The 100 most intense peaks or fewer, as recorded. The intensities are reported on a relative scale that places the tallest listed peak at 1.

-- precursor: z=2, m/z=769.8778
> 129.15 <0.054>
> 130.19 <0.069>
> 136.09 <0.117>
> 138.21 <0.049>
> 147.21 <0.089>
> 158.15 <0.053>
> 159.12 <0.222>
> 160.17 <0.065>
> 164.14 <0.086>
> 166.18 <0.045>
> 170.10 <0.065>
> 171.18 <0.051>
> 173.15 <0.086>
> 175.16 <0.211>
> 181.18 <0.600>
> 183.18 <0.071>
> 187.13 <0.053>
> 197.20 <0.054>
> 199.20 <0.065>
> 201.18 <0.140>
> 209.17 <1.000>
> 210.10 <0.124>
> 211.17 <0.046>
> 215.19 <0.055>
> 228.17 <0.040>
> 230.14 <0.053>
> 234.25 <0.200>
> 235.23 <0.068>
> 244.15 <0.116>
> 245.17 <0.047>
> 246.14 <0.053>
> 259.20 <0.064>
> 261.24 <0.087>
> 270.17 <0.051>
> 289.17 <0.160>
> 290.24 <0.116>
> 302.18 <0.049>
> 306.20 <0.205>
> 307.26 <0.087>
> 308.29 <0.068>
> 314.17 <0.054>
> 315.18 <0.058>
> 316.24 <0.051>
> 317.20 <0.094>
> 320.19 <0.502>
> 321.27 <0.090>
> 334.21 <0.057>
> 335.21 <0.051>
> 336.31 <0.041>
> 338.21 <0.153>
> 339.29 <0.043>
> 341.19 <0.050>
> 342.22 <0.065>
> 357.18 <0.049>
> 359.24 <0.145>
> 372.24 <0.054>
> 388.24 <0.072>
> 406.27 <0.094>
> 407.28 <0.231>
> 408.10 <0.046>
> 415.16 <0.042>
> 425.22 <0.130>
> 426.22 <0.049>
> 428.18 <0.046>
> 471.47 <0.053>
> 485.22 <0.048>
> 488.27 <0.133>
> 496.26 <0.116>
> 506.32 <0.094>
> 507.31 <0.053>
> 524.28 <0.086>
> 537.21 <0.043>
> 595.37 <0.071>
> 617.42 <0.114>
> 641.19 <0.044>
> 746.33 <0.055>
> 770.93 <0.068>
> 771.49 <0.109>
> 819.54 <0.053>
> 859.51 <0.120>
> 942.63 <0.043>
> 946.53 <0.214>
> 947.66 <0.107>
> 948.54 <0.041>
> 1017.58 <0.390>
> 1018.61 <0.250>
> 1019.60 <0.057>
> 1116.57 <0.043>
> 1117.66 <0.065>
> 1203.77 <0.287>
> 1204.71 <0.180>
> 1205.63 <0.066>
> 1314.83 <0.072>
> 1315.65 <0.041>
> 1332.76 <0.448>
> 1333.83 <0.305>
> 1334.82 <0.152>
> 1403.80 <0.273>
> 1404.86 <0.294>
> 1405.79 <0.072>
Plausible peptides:
1) WFEGSINEAVATSK (prob. 99%)
Elemental formula: C69H103N17O23
Theoretical neutral mass: 1537.7413 Da
Precursor error: -0.1 ppm
Share of listed intensity explained: 17%
Backbone bonds with an ion: 5 of 13
Protein: UBX domain-containing protein 4 (408433, A0A7M7TER6)
Residues: 3-16
Protein's organism: Apis mellifera
Order not fixed by the main ion series: W1-F2, E3-I6, N7-V10, A11-T12
Peak assignments:
129.15 y1-H2O
147.21 y1
234.25 y2
306.20 a2
334.21 b2
388.24 y4-H2O
406.27 y4
488.27 y5-NH3
819.54 y8
946.53 b8-NH3
947.66 b8-NH3 iso1
1017.58 b9-NH3
1018.61 b9-NH3 iso1
1116.57 b10-NH3

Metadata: Sample origin: Apis mellifera. Sample details: material: hemocytes; extract: cell-surface tryptic shaving peptides. Digestion enzyme: trypsin. Fragmentation: HCD; instrument: Orbitrap Exploris 240. Fragment m/z values are accurate only to about 0.5.